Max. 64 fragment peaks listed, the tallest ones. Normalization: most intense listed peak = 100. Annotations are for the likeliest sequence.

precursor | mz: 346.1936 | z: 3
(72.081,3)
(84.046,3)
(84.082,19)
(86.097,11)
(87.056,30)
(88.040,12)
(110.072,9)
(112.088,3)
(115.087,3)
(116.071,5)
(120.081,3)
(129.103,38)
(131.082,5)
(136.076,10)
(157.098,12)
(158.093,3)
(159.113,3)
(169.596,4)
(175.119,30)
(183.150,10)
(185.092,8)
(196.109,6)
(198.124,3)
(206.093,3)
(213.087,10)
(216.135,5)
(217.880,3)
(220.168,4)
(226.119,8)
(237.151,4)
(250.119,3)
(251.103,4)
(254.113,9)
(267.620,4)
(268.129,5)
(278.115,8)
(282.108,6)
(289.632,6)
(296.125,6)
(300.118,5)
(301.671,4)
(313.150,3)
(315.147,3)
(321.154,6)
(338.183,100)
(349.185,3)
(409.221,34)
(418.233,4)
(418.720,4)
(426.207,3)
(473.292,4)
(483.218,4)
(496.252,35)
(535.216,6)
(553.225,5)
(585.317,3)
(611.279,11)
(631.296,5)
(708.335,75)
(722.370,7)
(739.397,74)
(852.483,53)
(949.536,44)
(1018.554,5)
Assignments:
* 739.397 = y6+
* 852.483 = y7+
* 949.536 = y8+
* 175.119 = y1+
* 157.098 = a2+
* 86.097 = immonium L/I
* 110.072 = immonium H
* 185.092 = b2+
* 722.370 = y6-NH3+
* 301.671 = y5++
* 418.233 = y7-NH3++
* 473.292 = y4+
* 237.151 = y4++
* 158.093 = y1-NH3+
* 585.317 = y5-NH3+
* 112.088 = immonium R-NH3
* 84.046 = immonium E-H2O
Top hit: SPIHEAARR [0.99]
Error: +1.5 ppm
Intensity explained: 34%
Backbone bonds with an ion: 6 of 8
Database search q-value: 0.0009
Precursor neutral mass: 1035.559 Da
Order not shown by the fragments: A6-R8
Likely also present: NSKPDSAYR/3 at m/z 346.51, with y2+ 338.183, y3+ 409.221, y4+ 496.252, y5+ 611.279, y6+ 708.335

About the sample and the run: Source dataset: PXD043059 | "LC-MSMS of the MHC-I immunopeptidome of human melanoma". Organism of origin: Homo sapiens. Sample conditions: extract: MHC class I immunoprecipitated peptides. Data were acquired on peptides that had not been treated with a protease. Acquired on orbitrap.